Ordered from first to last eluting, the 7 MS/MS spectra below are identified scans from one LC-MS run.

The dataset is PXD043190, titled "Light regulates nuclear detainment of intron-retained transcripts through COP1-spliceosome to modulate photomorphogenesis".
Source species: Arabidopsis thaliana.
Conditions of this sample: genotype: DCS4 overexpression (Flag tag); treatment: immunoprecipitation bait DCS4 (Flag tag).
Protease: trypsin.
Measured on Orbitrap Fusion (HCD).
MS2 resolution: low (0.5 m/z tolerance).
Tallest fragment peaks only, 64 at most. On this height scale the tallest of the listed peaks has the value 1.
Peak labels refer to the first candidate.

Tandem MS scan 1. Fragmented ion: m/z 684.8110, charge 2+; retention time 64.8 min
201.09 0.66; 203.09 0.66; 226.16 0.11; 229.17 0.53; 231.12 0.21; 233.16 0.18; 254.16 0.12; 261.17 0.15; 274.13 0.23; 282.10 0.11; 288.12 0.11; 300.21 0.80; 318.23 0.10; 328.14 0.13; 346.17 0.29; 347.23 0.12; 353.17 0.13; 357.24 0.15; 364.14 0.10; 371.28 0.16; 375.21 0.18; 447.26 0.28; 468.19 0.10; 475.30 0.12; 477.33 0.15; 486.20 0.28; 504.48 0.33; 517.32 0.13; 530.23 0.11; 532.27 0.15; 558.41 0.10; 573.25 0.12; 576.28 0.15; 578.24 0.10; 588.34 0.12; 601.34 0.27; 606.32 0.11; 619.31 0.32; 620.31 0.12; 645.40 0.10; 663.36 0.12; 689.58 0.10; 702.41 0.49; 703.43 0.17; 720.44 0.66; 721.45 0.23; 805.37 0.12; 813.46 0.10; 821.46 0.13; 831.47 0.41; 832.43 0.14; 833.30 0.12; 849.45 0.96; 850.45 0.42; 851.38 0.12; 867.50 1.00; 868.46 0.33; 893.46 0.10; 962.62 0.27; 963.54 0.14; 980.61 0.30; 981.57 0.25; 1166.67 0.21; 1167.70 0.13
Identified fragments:
- y3 +DLA, 318.23
- b3 +SGE, 274.13
- b4 +T, 375.21
- b5 +E, 504.48
- b6 +D, 619.31
- b7 +T, 720.44
- b8 +F, 867.50
- b9 +I, 980.61
- b11 +AD, 1166.67
- b4-18, 357.24
- b6-18, 601.34
- b7-18, 702.41
- b8-18, 849.45
- b9-18, 962.62
- b6 iso1, 620.31
- b7-18 iso1, 703.43
- b7 iso1, 721.45
- b8-18 iso1, 850.45
- b8 iso1, 868.46
- b9-18 iso1, 963.54
- b11 iso1, 1167.70
Ranked matches:
1) SGETEDTFIADLA [0.99]
PTMs: none
Chemical formula: C58H89N13O25
Theoretical neutral mass: 1367.6093 Da
Share of listed intensity explained: 46%
Bond coverage: 9 of 12
Precursor neutral mass: 1367.607 Da
Residues the ladder does not order: S1-E3, L12-A13

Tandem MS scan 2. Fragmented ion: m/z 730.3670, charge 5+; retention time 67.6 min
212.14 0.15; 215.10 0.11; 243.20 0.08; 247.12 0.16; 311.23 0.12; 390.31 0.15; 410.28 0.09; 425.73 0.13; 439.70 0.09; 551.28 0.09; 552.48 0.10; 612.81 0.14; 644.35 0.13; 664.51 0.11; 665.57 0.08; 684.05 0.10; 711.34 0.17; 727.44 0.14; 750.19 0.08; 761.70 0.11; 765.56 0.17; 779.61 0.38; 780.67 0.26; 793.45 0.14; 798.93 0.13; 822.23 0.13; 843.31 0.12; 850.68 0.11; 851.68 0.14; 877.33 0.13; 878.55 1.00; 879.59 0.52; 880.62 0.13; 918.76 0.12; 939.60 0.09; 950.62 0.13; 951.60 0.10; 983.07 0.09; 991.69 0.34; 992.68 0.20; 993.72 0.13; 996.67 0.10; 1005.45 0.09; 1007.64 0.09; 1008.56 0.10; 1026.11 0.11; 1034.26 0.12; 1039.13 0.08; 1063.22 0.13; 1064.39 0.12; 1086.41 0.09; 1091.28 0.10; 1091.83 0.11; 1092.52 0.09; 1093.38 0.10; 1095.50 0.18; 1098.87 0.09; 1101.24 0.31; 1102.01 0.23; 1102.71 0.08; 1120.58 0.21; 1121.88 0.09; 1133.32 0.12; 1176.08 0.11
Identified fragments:
- y2 +LD, 247.12
- b5, 551.28
- b6 +I, 664.51
- b7 +D, 779.61
- b7(2+), 390.31
- b8 +V, 878.55
- b10 +LE, 1120.58
- b30(3+), 1101.24
- b10-18, 1102.71
- y9 or b9, 991.69
- b8 iso1, 879.59
Ranked matches:
1) LGEHNIDVLEGNEQFINAAKIITHPNFNGNTLD [0.90]
PTMs: none
Chemical formula: C160H247N45O53
Theoretical neutral mass: 3646.8016 Da
Share of listed intensity explained: 34%
Bond coverage: 7 of 32
From protein: Trypsin (P00761)
Precursor neutral mass: 3646.799 Da
Residues the ladder does not order: L1-N5, L9-E10, G11-N30, L32-D33

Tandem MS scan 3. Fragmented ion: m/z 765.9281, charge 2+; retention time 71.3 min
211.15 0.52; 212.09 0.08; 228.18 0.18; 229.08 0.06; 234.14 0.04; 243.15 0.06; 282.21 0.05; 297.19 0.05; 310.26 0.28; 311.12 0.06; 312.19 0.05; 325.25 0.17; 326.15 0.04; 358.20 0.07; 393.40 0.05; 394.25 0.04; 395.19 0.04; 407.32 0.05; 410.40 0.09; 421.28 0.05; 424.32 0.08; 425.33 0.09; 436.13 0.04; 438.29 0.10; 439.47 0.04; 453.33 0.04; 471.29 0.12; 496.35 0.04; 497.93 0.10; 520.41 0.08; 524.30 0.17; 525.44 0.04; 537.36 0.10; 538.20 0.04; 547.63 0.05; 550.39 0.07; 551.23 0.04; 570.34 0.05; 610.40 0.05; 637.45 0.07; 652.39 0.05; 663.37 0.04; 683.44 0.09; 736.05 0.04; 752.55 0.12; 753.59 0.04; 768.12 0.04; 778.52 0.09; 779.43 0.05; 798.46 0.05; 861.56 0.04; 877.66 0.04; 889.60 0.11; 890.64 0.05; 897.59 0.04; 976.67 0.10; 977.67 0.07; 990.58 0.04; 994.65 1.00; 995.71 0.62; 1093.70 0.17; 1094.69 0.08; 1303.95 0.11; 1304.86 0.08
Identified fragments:
- y2 +HS, 243.15
- y3 +D, 358.20
- y4 +I, 471.29
- y5 +V, 570.34
- y6 +L, 683.44
- y7 +D, 798.46
- y8 +V, 897.59
- y9 +P, 994.65
- y9(2+), 497.93
- y10 +V, 1093.70
- y12 +PL, 1303.95
- y12(2+), 652.39
- b2 +IN, 228.18
- b3 +P, 325.25
- b4 +L, 438.29
- b5 +V, 537.36
- y4-18, 453.33
- b2-17, 211.15
- b4-17, 421.28
- b5-17, 520.41
- a3, 297.19
- a4, 410.40
- b4 iso1, 439.47
- b5 iso1, 538.20
- y9 iso1, 995.71
- y10 iso1, 1094.69
- y12 iso1, 1304.86
Ranked matches:
1) INPLVPVDLVIDHS [0.99]
PTMs: none
Chemical formula: C70H115N17O21
Theoretical neutral mass: 1529.8453 Da
Share of listed intensity explained: 63%
Bond coverage: 11 of 13
Precursor neutral mass: 1529.842 Da
Residues the ladder does not order: I1-N2, H13-S14

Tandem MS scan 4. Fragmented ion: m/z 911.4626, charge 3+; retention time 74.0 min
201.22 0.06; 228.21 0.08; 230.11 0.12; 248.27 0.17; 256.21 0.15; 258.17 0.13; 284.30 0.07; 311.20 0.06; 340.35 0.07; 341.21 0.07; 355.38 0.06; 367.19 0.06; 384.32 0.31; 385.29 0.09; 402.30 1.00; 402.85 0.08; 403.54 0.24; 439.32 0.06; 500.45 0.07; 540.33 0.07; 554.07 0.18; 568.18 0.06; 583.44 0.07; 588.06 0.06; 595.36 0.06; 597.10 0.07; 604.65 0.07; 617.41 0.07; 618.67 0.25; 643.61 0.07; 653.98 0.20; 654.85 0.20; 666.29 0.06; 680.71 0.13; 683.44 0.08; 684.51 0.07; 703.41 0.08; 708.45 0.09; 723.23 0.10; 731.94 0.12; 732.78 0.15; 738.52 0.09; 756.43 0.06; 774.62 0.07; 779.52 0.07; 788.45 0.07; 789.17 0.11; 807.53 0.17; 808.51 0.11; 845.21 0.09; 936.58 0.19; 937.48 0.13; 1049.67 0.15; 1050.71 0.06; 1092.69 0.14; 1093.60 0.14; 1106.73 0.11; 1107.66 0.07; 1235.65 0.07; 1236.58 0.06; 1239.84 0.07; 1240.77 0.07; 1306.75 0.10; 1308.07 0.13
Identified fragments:
- y2 +TQ, 248.27
- y4 +PG, 402.30
- y8, 788.45
- b6, 595.36
- b7 +L, 708.45
- b8 +V, 807.53
- b9 +E, 936.58
- b10 +L, 1049.67
- b11 +G, 1106.73
- b11(2+), 554.07
- b12 +E, 1235.65
- b12(2+), 618.67
- b13 +A, 1306.75
- b13(2+), 653.98
- b14(2+) +V, 703.41
- b15(2+) +G, 731.94
- b17(2+) +II, 845.21
- y4-18, 384.32
- y7-18, 683.44
- b15-18(2+), 723.23
- b23-18(2+), 1092.69
- a3, 258.17
- b8 iso1, 808.51
- b9 iso1, 937.48
- b10 iso1, 1050.71
- b11 iso1, 1107.66
- b12 iso1, 1236.58
Ranked matches:
1) SPTHGDLVELGEAVGIIAGQSIGEPGTQ [0.99]
PTMs: none
Chemical formula: C117H190N32O43
Theoretical neutral mass: 2731.3665 Da
Share of listed intensity explained: 56%
Bond coverage: 14 of 27
From protein: DNA-directed RNA polymerase subunit beta'' (rpoC2, P56764)
Precursor neutral mass: 2731.366 Da
Residues the ladder does not order: S1-D6, A18-Q20, S21-E24, P25-G26, T27-Q28

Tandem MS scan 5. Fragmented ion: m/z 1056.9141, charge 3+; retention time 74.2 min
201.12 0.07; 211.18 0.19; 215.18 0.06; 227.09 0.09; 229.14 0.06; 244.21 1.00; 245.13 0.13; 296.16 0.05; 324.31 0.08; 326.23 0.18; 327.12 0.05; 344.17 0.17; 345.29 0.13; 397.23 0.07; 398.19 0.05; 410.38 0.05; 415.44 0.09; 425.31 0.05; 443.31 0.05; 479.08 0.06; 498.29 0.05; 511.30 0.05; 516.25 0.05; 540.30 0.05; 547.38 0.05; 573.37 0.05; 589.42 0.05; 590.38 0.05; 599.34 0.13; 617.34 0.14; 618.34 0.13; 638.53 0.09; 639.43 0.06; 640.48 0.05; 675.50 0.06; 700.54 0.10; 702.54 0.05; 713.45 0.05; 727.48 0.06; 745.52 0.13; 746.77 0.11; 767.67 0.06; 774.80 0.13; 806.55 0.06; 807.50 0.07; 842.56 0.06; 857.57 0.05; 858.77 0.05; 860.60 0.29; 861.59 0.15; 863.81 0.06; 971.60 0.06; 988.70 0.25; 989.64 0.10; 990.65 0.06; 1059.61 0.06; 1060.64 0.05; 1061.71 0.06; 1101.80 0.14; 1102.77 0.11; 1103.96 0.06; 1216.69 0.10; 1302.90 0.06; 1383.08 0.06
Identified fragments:
- y2 +PQ, 244.21
- y3 +T, 345.29
- y8, 860.60
- y9 +K, 988.70
- y12 +SQV, 1302.90
- b2 +EV, 229.14
- b3 +D, 344.17
- b4 +V, 443.31
- b5 +P, 540.30
- b11, 1060.64
- b13 +GV, 1216.69
- y7-18, 745.52
- y8-18, 842.56
- b2-18, 211.18
- b3-18, 326.23
- b4-18, 425.31
- y8 iso1, 861.59
Ranked matches:
1) EVDVPVVGGHAGVTILPLLSQVKPPSSFTPQ [0.90]
PTMs: none
Chemical formula: C145H234N36O43
Theoretical neutral mass: 3167.7231 Da
Share of listed intensity explained: 47%
Bond coverage: 11 of 30
Precursor neutral mass: 3167.720 Da
Residues the ladder does not order: E1-V2, V6-A11, G12-V13, T14-L19, S20-V22, P24-F28, P30-Q31

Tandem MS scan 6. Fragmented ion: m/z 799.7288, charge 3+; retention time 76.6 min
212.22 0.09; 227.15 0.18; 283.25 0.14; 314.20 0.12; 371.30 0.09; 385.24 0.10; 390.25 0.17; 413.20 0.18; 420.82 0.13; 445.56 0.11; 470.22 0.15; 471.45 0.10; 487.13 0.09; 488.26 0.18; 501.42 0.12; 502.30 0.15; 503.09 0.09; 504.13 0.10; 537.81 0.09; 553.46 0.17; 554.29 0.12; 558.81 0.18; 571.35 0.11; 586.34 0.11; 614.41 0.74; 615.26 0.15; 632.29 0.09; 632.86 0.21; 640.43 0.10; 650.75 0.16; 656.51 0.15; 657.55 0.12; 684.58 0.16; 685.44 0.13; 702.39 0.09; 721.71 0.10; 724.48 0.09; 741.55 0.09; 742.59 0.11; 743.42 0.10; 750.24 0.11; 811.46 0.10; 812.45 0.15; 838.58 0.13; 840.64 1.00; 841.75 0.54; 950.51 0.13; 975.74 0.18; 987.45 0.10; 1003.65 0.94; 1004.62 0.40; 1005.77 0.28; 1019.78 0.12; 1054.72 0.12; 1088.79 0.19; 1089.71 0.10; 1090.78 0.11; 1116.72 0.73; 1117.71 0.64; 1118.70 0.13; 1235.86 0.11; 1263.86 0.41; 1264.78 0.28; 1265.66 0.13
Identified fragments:
- y7, 702.39
- b4, 501.42
- b5 +L, 614.41
- b7 +PE, 840.64
- b7(2+), 420.82
- b8 +Y, 1003.65
- b8(2+), 502.30
- b9 +I, 1116.72
- b10 +F, 1263.86
- y7-18, 684.58
- y9-18, 838.58
- b5 iso1, 615.26
- b7 iso1, 841.75
- b8 iso1, 1004.62
- b9 iso1, 1117.71
- b10 iso1, 1264.78
Ranked matches:
1) RTENLPEYIFYDGPPFATGLP [0.90]
PTMs: none
Chemical formula: C113H161N25O33
Theoretical neutral mass: 2396.1689 Da
Share of listed intensity explained: 52%
Bond coverage: 7 of 20
Precursor neutral mass: 2396.165 Da
Residues the ladder does not order: R1-N4, P6-E7, Y11-P14, P15-P21

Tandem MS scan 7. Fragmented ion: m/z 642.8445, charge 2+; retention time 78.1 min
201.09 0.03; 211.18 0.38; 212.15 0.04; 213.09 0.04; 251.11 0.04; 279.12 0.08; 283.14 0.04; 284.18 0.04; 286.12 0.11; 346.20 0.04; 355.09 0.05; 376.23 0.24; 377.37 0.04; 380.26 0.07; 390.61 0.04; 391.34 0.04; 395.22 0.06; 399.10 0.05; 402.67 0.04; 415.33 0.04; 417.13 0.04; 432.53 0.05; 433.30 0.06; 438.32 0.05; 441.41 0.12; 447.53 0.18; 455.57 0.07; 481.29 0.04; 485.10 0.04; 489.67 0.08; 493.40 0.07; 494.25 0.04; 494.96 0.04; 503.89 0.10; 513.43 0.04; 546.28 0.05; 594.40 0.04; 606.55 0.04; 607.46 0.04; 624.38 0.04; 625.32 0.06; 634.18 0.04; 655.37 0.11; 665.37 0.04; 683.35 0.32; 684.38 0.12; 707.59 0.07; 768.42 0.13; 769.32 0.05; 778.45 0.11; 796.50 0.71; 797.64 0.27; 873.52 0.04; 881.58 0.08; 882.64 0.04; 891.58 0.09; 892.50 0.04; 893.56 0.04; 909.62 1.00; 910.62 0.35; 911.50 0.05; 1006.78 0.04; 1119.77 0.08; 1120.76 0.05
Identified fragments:
- y3 +PIF, 376.23
- b5, 546.28
- b6 +H, 683.35
- b7 +L, 796.50
- b8 +L, 909.62
- b9 +P, 1006.78
- b9(2+), 503.89
- b10 +I, 1119.77
- b3-18, 286.12
- b6-18, 665.37
- b7-18, 778.45
- b8-18, 891.58
- a6, 655.37
- a7, 768.42
- a8, 881.58
- y3 iso1, 377.37
- b6 iso1, 684.38
- b7 iso1, 797.64
- b8-18 iso1, 892.50
- b8 iso1, 910.62
- b10 iso1, 1120.76
Ranked matches:
1) DSTIEHLLPIF [0.99]
PTMs: none
Chemical formula: C60H93N13O18
Theoretical neutral mass: 1283.6762 Da
Share of listed intensity explained: 61%
Bond coverage: 6 of 10
From protein: Serine/threonine-protein phosphatase 2A 65 kDa regulatory subunit A alpha isoform (PP2AA1, Q38845)
Precursor neutral mass: 1283.674 Da
Residues the ladder does not order: D1-E5